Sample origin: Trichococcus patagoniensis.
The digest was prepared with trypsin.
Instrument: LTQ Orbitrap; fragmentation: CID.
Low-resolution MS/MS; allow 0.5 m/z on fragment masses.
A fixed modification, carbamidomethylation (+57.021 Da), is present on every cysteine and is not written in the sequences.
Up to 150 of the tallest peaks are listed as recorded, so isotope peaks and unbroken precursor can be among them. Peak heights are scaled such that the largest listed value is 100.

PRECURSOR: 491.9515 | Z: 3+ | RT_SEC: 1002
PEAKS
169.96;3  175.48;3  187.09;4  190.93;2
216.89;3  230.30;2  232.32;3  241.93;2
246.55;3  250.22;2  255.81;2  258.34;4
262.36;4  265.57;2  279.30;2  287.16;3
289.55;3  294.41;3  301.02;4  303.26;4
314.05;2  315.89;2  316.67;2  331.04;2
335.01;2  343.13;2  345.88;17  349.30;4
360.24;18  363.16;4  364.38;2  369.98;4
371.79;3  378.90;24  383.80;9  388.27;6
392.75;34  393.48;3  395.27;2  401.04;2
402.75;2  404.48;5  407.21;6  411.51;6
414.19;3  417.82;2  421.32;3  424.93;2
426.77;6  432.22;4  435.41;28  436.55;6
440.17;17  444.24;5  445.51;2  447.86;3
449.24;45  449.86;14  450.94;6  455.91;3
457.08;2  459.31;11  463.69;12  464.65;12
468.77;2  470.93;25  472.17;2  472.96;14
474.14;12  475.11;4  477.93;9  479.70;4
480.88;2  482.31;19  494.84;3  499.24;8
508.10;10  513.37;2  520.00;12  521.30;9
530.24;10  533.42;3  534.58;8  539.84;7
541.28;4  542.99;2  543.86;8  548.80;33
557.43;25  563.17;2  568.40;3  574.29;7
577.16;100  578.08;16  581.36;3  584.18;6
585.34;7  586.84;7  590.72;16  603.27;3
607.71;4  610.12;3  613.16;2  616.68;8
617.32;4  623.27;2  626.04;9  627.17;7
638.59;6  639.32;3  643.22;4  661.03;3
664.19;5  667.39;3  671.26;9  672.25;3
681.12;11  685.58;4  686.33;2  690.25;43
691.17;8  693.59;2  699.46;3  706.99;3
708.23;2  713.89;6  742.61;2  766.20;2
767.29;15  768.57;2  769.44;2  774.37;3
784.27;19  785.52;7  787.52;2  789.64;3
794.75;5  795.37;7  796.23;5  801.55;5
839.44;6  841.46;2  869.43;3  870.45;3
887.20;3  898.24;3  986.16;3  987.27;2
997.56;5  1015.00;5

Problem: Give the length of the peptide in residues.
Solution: Residues: 13.

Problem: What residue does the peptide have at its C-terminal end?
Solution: Lysine, i.e. K.

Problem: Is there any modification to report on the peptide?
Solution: Reportable modification: yes; oxidation on M12.

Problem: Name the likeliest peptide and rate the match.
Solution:
- LKKVDTVLGPEM[+15.9949]K, 99%

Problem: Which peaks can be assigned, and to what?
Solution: 577.16 y5, 449.24 b8 2+, 690.25 y6, 392.75 b7 2+, 784.27 b7, 345.88 y6 2+, 440.17 b8-H2O 2+, 590.72 b11 2+, 578.08 y5 isotope, 520.00 y4, 681.12 y12 2+, 383.80 b7-H2O 2+, 477.93 b9 2+, 691.17 y6 isotope, 616.68 y11 2+, 584.18 b5

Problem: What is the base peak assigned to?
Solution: m/z 577.16, ion y5, the last 5 residues (GPEMK), charge 1+.

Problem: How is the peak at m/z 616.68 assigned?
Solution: Peak at m/z 616.68, assigned y11 2+: the last 11 residues (KVDTVLGPEMK), charge 2+.

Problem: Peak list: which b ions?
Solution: b5, b7, b8, b9 and b11.

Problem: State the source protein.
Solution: carbamoyl-phosphate synthase (glutamine-hydrolyzing) (C8U37_111116, A0A2T5IJQ4), residues 111 to 123; number of other genes with the same peptide: 1.